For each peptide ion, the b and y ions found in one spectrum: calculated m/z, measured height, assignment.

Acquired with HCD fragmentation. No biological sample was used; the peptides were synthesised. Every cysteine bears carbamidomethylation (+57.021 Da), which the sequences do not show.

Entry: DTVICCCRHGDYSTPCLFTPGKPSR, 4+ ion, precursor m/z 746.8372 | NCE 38
```text
* 175.119 / 15 y1+
* 217.082 / 21 b2+
* 316.150 / 12 b3+
* 321.190 / 21 y6++
* 359.204 / 27 y3+
* 371.714 / 2 y7++
* 429.234 / 3 b4+
* 487.299 / 5 y4+
* 544.320 / 24 y5+
* 601.747 / 2 b9++
* 630.258 / 3 b10++
* 641.373 / 100 y6+
* 687.771 / 17 b11++
* 742.421 / 26 y7+
* 769.303 / 7 b12++
* 812.819 / 8 b13++
* 833.350 / 3 b21+++
* 863.343 / 12 b14++
* 889.489 / 25 y8+
* 991.884 / 4 b16++
* 1002.573 / 7 y9+
* 1048.426 / 1 b17++
* 1065.427 / 5 b8+
* 1162.604 / 5 y10+
* 1202.486 / 2 b9+
* 1259.656 / 8 y11+
* 1374.535 / 4 b11+
```

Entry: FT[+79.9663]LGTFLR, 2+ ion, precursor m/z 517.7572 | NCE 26
```text
* 175.119 / 7 y1+
* 288.203 / 4 y2+
* 329.090 / 15 b2+
* 353.716 / 2 y6++
* 435.271 / 10 y3+
* 499.195 / 1 b4+
* 536.319 / 12 y4+
* 593.341 / 100 y5+
* 706.425 / 65 y6+
* 887.439 / 6 y7+
```

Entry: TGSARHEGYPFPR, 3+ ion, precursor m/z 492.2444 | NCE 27
```text
* 159.076 / 12 b2+
* 175.119 / 2 y1+
* 246.108 / 2 b3+
* 258.650 / 35 y4++
* 272.172 / 9 y2+
* 305.656 / 7 b6++
* 340.182 / 2 y5++
* 370.178 / 15 b7++
* 398.688 / 34 b8++
* 419.240 / 8 y3+
* 473.247 / 3 b5+
* 480.220 / 38 b9++
* 501.743 / 1 y8++
* 516.293 / 100 y4+
* 528.747 / 3 b10++
* 579.794 / 4 y9++
* 602.281 / 2 b11++
* 610.306 / 10 b6+
* 615.312 / 11 y10++
* 650.807 / 2 b12++
* 658.828 / 56 y11++
* 679.356 / 7 y5+
* 687.339 / 58 y12++
* 736.378 / 19 y6+
* 796.370 / 9 b8+
* 865.420 / 4 y7+
* 959.433 / 14 b9+
```

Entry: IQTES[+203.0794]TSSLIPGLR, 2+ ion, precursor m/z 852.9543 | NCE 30
```text
* 175.119 / 4 y1+
* 242.150 / 40 b2+
* 343.198 / 8 b3+
* 345.224 / 2 y3+
* 442.277 / 100 y4+
* 555.361 / 16 y5+
* 668.445 / 7 y6+
* 755.477 / 13 y7+
* 842.509 / 23 y8+
* 943.557 / 13 y9+
* 1233.668 / 4 y10+
* 1463.759 / 6 y12+
```

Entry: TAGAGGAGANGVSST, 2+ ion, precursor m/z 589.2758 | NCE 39
```text
* 120.066 / 100 y1+
* 173.092 / 83 b2+
* 207.098 / 72 y2+
* 230.114 / 98 b3+
* 294.130 / 10 y3+
* 301.151 / 18 b4+
* 358.172 / 13 b5+
* 415.194 / 10 b6+
* 486.231 / 16 b7+
* 543.252 / 13 b8+
* 614.289 / 15 b9+
* 728.332 / 3 b10+
* 785.354 / 12 b11+
```

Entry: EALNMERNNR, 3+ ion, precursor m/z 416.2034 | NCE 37
```text
* 175.119 / 51 y1+
* 201.087 / 5 b2+
* 280.157 / 33 y4++
* 289.162 / 10 y2+
* 344.678 / 17 y5++
* 403.205 / 24 y3+
* 410.198 / 56 y6++
* 467.220 / 100 y7++
* 523.762 / 44 y8++
* 559.280 / 11 y9++
```